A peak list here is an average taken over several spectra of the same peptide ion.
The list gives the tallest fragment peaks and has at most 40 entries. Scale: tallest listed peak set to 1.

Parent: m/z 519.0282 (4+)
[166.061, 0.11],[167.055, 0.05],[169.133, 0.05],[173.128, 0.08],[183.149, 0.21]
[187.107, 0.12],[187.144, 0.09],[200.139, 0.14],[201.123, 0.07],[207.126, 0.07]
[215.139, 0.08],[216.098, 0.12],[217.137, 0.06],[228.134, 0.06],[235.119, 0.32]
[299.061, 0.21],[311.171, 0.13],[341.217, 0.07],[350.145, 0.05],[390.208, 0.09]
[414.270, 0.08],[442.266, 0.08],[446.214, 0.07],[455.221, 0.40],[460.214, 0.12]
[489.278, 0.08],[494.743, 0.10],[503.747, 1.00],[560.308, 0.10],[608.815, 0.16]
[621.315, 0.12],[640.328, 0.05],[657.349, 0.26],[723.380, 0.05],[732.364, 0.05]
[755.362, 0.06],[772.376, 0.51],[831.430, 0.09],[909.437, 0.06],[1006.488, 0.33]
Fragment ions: 341.217 -> y3 | 657.349 -> y6 | 215.139 -> b2 | 442.266 -> b4 | 446.214 -> y8-NH3 2+ | 494.743 -> y9-NH3 2+ | 311.171 -> b3-H2O | 640.328 -> b6-H2O | 187.144 -> a2 | 414.270 -> a4
First choice: ITNITDVTPIPHNGCRPPK (confidence 60%)

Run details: Material from Escherichia coli was analysed. Fragmentation = HCD.